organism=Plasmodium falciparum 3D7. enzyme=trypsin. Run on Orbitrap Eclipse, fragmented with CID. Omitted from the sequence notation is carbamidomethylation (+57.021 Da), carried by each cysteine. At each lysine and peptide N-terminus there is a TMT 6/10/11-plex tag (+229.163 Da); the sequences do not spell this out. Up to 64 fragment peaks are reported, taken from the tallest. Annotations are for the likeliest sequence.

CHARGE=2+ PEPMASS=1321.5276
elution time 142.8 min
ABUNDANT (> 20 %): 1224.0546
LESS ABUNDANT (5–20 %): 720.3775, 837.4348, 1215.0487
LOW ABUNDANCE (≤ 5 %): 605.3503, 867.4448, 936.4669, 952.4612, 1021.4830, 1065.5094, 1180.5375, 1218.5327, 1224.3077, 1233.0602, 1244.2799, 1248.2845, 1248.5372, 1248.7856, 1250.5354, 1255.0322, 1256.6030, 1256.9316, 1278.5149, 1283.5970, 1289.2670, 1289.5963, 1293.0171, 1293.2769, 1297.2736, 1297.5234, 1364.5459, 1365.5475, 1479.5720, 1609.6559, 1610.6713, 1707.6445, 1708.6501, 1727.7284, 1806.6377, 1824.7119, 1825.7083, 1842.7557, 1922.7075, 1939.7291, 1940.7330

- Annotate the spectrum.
  837.4348 = y5, 720.3775 = b4, 605.3503 = b3, 1180.5375 = b8-H3PO4, 1278.5149 = b8, 1940.7330 = y14-H3PO4 M+1, 1365.5475 = y9 M+1, 1364.5459 = y9, 867.4448 = b5, 952.4612 = y6, 936.4669 = b6-H3PO4, 1065.5094 = b7-H3PO4, 1824.7119 = y13-H3PO4, 1707.6445 = b12-H3PO4, 1021.4830 = y7-H3PO4, 1939.7291 = y14-H3PO4, 1479.5720 = y10

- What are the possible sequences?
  {"FLDDFS(ph)EDNMS(ph)DACTEK": "99%"}

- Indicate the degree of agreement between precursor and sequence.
  We calculate m/z 1321.5277, so the error is -0.1 ppm.

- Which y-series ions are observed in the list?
  y5, y6, y9 and y10.

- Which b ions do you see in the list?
  b3, b4, b5 and b8.